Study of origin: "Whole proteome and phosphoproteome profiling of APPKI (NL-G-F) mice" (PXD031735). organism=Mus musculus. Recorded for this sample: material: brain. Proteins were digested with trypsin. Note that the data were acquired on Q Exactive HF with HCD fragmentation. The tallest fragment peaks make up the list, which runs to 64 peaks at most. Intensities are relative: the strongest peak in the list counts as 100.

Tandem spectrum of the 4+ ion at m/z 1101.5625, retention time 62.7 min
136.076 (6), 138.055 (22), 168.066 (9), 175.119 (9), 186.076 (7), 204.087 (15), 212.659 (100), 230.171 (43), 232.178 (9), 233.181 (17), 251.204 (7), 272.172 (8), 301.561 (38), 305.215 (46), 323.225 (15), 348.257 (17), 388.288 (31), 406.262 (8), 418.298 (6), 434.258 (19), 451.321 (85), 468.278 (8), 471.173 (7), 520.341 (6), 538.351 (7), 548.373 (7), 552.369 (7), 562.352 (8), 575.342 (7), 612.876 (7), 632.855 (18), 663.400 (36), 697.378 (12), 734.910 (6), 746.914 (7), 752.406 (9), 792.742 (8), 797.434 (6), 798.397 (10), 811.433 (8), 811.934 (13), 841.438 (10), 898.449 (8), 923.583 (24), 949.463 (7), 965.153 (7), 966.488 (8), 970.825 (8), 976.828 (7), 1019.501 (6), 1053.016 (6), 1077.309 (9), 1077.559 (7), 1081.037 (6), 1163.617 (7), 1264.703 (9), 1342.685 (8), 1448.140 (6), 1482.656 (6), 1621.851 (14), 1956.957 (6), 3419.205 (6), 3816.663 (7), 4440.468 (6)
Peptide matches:
- [+304.2071]-EGK[+304.2071]PEDEVEPEDEEK[+304.2071]S[+79.9663]DEDEK[+304.2071]PDK[+304.2071], 99%
Precursor mass error: +6.8 ppm
Bonds covered: 12 of 23
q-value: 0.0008
Residues the ladder does not order: P4-E5, P10-D17, E18-D19, E20-K21, P22-D23
Fragment annotation: y1 +K[+304.2071] (451.321), y3 +PD (663.400), y5 2+ +EK[+304.2071] (612.876), y7 2+ +ED (734.910), y22 2+ (1956.957), b1 +[+304.2071]-E (434.258), b3 +GK[+304.2071] (923.583), b5 2+ +PE (575.342), b6 +D (1264.703), b6 2+ (632.855), b7 2+ +E (697.378), b8 2+ +V (746.914), b9 +E (1621.851), b9 2+ (811.433), y15-H3PO4 2+ (1342.685), a1 (406.262), internal PEDE (471.173), intact tag (305.215), b9 2+ M+1 (811.934)